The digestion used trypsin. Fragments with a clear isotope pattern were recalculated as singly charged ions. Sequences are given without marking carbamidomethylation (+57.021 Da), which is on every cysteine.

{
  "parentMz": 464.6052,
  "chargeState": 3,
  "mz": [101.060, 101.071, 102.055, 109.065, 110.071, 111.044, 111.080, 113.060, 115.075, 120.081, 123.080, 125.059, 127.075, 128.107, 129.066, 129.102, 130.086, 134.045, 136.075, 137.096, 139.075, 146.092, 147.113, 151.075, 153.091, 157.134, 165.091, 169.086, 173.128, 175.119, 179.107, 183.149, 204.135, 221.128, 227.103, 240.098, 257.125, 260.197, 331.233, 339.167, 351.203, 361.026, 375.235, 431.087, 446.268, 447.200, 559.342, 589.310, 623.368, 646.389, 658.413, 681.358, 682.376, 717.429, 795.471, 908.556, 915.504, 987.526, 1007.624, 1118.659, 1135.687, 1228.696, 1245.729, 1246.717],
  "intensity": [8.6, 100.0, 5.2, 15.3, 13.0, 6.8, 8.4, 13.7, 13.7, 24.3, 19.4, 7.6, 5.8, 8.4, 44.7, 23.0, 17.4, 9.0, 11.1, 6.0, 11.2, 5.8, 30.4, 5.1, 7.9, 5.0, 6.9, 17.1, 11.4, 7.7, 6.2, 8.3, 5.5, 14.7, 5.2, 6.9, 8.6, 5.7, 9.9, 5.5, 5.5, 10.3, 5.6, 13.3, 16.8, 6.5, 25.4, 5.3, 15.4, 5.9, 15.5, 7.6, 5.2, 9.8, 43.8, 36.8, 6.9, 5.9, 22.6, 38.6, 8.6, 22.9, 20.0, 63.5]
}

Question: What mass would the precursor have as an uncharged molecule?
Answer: 1390.794 Da. Working: subtract the proton mass 1.00728 from the m/z, then multiply by 3.

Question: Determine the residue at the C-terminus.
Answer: Lysine, written K.

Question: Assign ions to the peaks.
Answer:
a2: 101.07
imm(H): 110.07
b2: 129.07
y1-18: 129.10
y1-17: 130.09
y1: 147.11
b3-17: 240.10
b3: 257.13
y2: 260.20
y3: 331.23
y5: 559.34
y11-18^2+: 623.37
y6: 658.41
y7: 795.47
y8: 908.56
y9: 1007.62
y10-17: 1118.66
y10: 1135.69
y11-18: 1245.73
y11-17: 1246.72

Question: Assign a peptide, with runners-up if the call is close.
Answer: GAQQVLHVLDALK (99%)

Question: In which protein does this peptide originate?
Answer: RRP12-like protein (LOC104218881, A0A1U7VZF5, Nicotiana sylvestris), residues 227 to 239; number of other genes with the same peptide: 2.

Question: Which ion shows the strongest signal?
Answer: The peak at m/z 101.071 comes from a2, that is, the first 2 residues (GA), charge 1+, minus CO.

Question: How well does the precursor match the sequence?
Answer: The error is +0.4 ppm relative to the theoretical m/z of 464.6050.

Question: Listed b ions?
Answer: b2 and b3.